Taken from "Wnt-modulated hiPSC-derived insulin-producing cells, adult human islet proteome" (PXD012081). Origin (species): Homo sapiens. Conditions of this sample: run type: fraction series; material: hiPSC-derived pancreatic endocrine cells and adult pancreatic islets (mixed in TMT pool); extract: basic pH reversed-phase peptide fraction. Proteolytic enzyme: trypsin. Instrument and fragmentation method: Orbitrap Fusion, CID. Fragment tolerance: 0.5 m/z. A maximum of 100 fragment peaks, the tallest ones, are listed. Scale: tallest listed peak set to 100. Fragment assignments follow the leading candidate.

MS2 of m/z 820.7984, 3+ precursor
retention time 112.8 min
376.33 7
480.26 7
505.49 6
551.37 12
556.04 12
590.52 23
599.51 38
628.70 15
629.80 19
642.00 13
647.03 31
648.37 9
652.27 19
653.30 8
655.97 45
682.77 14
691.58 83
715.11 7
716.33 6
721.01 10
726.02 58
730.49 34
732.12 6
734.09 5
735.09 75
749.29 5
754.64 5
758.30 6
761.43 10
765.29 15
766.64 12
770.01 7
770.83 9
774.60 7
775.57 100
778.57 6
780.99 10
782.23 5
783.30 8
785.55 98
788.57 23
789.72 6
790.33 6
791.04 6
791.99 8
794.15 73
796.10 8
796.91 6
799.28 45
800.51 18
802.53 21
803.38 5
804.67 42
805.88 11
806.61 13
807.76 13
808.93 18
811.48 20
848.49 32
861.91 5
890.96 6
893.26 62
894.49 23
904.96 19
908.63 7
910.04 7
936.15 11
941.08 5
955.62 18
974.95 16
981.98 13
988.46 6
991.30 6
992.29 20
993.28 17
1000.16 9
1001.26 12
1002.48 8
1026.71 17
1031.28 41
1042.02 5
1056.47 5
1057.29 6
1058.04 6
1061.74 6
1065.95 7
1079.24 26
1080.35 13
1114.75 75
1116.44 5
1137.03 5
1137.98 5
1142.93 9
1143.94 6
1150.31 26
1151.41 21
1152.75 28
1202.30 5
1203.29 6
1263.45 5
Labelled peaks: 599.51 -> b7^2+; 652.27 -> y6; 653.30 -> y6 isotope; 655.97 -> b8^2+; 691.58 -> b9^2+; 735.09 -> b10^2+; 765.29 -> y7; 848.49 -> b13^2+; 893.26 -> y9; 904.96 -> b14^2+; 955.62 -> b15^2+; 981.98 -> b16-H2O^2+; 992.29 -> y10; 1026.71 -> b17^2+; 1079.24 -> y11; 1080.35 -> y11 isotope; 1150.31 -> y12; 1151.41 -> y12 isotope; 1263.45 -> y13
First choice: (+229.16)-K(+229.16)AYSTTSIASVAGLTAAAYR (firm)
Elemental formula: C104[13C]8H184N26[15N]2O33; Intensity explained: 30%; Backbone bonds with an ion: 9 of 19; Residues whose order the peaks leave open: K1-S7, A12-G13, A18-R20